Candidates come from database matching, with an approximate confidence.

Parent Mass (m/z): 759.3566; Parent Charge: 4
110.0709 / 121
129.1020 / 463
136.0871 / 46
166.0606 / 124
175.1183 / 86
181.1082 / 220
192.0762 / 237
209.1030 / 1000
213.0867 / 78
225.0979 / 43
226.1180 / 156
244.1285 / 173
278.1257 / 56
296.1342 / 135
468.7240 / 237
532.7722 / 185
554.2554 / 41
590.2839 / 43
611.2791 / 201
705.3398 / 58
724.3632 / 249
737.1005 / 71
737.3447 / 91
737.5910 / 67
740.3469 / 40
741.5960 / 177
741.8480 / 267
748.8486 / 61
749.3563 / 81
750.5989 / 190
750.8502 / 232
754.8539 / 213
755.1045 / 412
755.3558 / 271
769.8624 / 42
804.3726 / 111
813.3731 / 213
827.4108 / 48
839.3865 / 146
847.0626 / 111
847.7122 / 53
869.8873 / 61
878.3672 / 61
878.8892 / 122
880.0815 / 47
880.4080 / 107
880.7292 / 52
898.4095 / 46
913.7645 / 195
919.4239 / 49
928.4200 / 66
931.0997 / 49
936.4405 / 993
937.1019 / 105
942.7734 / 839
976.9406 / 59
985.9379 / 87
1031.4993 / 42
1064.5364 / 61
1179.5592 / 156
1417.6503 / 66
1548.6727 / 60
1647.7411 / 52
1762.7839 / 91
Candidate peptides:
#1 AHSTVETERLDQEEMVDKPDIGSYER: very high, 99%
Molecular formula: C126H200N36O49S
Theoretical neutral mass: 3033.3986 Da
Matched intensity: 77%
Bonds covered: 17 of 25
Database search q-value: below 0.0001
Protein: DmX-like protein 2 (Dmxl2, Q8BPN8)
Location: 2096-2121
Protein's organism: Mus musculus
Observed mass: 3033.397 Da
Peak identities:
110.07	Imm-H
175.12	y1
181.11	a2
209.10	b2
213.09	PD internal
225.10	HS internal
244.13	DK internal
278.13	b3-H2O
296.13	b3
468.72	y8++
532.77	y9++
554.26	y4
590.28	y10++
611.28	y5
705.34	y12++
724.36	y6
740.35	b13-NH3++
741.60	y25++++
741.85	y25++++ 13C
748.85	b13++
749.36	b13++ 13C
754.85	parent-H2O++++
755.10	parent-NH3++++
755.36	parent-NH3++++ 13C
769.86	y13++
804.37	b14-H2O++
813.37	b14++
839.39	y7
847.06	y21+++
869.89	b15-H2O++
878.89	b15++
880.08	y22+++
880.41	y22+++ 13C
898.41	y15++
913.76	y23+++
919.42	y8-NH3
928.42	b16++
936.44	y8
942.77	y24+++
976.94	b17-H2O++
985.94	b17++
1064.54	y9
1179.56	y10

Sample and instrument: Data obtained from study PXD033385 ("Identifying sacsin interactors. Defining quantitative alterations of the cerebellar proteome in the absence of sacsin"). Species in the dataset: Homo sapiens and Mus musculus. Sample details: strain: C57BL/6; material: cerebellum; genotype: Sacs knockout; extract: whole tissue lysate (8 M urea); method: Orbitrap Exploris 480. The digesting enzyme was trypsin. These are HCD spectra.